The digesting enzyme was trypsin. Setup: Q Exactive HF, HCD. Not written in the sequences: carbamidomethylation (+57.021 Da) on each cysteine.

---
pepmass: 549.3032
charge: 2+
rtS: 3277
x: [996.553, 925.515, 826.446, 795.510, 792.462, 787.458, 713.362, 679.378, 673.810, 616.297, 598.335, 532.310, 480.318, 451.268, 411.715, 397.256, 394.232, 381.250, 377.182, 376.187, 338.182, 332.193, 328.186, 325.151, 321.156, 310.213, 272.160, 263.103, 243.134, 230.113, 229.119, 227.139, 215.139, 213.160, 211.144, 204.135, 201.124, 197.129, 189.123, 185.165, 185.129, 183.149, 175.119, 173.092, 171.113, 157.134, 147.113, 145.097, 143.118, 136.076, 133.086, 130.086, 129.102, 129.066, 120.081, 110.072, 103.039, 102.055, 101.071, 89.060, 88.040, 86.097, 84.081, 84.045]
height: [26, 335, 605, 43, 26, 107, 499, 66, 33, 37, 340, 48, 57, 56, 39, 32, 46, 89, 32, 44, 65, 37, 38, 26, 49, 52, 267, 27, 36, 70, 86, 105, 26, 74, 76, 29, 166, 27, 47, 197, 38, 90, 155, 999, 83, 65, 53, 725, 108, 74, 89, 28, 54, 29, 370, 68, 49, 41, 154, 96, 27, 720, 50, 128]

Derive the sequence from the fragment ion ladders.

The precursor at m/z 549.3032 with charge 2+ has a neutral mass of 1096.592 Da.

y series, C-terminal residue first, counted from water plus a proton (19.018):
y1 175.119: +156.101 = R
y2 338.182: +163.063 = Y
y3 451.268: +113.086 = L/I
y4 598.335: +147.067 = F
y5 713.362: +115.027 = D
y6 826.446: +113.084 = L/I
y7 925.515: +99.069 = V
y8 996.553: +71.038 = A
Interval from the last y ion to the full peptide (MH+): 101.05 = T

b ladder as read from the N-terminus, with a proton (1.007) as the base:
b2 173.092: +172.085 = possibly A + T (order not shown)
b3 272.160: +99.068 = V

Match: TAVLDFLYR, calculated mass 1096.592 Da. The steps do not tell L from I, so the letters chosen there are not shown by the ladders.

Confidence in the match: confident, 99%
Peak identities: 86.097 = L/I immonium, 88.040 = D immonium, 120.081 = F immonium, 136.076 = Y immonium, 143.118 = AV-CO internal, 145.097 = a2, 171.113 = AV internal, 173.092 = b2, 175.119 = y1, 185.165 = VL-CO internal, 213.160 = VL internal, 263.103 = DF internal, 272.160 = b3, 321.156 = y2-NH3, 328.186 = VLD internal, 338.182 = y2, 376.187 = LDF internal, 451.268 = y3, 598.335 = y4, 713.362 = y5, 826.446 = y6, 925.515 = y7, 996.553 = y8
Probable second peptide in the scan: DLLEANAQIFTVQGK, 3+, precursor 549.63. Ions: 147.113 = y1, 204.135 = y2, 229.119 = b2, 332.193 = y3, 532.310 = y5, 679.378 = y6, 792.462 = y7